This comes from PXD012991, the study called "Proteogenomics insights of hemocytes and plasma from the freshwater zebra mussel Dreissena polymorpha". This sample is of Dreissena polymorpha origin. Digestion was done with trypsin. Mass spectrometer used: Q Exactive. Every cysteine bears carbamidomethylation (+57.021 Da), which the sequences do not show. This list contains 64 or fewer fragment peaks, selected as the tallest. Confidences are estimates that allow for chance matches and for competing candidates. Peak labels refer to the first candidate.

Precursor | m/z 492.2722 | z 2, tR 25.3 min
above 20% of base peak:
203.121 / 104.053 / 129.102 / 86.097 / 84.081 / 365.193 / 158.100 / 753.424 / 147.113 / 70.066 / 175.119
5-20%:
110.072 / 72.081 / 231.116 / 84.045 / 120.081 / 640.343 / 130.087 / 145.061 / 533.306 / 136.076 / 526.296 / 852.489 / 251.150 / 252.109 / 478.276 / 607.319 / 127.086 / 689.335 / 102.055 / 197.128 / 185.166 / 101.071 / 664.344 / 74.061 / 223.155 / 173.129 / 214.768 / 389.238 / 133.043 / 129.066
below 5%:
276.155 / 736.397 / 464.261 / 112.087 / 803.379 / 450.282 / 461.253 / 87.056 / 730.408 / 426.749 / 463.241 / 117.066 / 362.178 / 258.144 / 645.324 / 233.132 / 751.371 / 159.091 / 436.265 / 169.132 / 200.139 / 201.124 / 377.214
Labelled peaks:
147.113 → y1
276.155 → y2
389.238 → y3
526.296 → y4
640.343 → y5
753.424 → y6
377.214 → y6^2
852.489 → y7
426.749 → y7^2
231.116 → b2
129.102 → y1-H2O
130.087 → y1-NH3
258.144 → y2-H2O
736.397 → y6-NH3
203.121 → a2
223.155 → internal HI-CO
251.150 → internal HI
252.109 → internal NH
365.193 → internal INH
464.261 → internal VINH
478.276 → internal INHI
72.081 → immonium V
84.045 → immonium E-H2O
84.081 → immonium K-NH3
86.097 → immonium L/I
87.056 → immonium N
102.055 → immonium E
104.053 → immonium M
110.072 → immonium H
Sequences that fit:
* MVINHIEK 99%
Modifications: none | Calculated monoisotopic mass: 982.5270 Da | Share of listed intensity explained: 70% | Backbone bonds with an ion: 7 of 7 | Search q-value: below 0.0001 | Protein match: T-complex protein 1 subunit theta (DPMN_046421, A0A9D4I0I3) | Species: Dreissena polymorpha | Order not fixed by the main ion series: none